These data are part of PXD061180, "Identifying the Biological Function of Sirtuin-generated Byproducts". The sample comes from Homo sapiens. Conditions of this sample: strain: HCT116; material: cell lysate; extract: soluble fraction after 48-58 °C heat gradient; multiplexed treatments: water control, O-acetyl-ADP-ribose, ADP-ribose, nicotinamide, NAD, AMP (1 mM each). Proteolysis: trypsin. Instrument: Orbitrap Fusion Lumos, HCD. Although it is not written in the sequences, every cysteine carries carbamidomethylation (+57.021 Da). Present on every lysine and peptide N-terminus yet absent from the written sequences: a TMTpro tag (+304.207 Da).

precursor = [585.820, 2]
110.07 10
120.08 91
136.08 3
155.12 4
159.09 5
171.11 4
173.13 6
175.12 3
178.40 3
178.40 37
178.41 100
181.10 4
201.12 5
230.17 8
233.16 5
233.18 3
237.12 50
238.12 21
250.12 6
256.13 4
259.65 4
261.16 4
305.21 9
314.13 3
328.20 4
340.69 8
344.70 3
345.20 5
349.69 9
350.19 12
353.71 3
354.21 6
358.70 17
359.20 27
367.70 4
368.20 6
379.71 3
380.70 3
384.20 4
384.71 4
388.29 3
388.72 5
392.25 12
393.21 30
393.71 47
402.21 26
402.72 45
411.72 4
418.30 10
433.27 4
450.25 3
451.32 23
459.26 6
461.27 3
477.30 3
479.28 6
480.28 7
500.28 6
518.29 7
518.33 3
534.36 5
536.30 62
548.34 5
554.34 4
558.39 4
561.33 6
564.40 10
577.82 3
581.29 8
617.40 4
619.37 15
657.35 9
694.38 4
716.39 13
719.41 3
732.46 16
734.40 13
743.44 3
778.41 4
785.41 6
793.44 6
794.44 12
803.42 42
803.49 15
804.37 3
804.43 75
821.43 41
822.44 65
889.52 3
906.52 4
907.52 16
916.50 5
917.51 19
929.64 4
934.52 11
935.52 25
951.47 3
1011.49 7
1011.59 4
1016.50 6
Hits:
- SSGPTSLFA (confident)
Chemical formula: C46[13C]7H84N10[15N]2O17 | Calculated monoisotopic mass: 1169.6253 Da | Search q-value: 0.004 | Taxon: Homo sapiens | Measured neutral mass: 1169.625 Da | Specificity: one end was not made by the enzyme | Residues the ladder does not order: P4-T5, F8-A9
Assigned peaks: 237.12 (y2 +FA); 392.25 (b1 +S); 479.28 (b2 +S); 536.30 (b3 +G); 734.40 (b5 +PT); 821.43 (b6 +S); 934.52 (b7 +L); 461.27 (b2-H2O); 518.29 (b3-H2O); 716.39 (b5-H2O); 803.42 (b6-H2O); 916.50 (b7-H2O); 793.44 (a6); 906.52 (a7); 238.12 (internal GPT-H2O); 256.13 (internal GPT); 120.08 (imm. F); 305.21 (cleaved tag)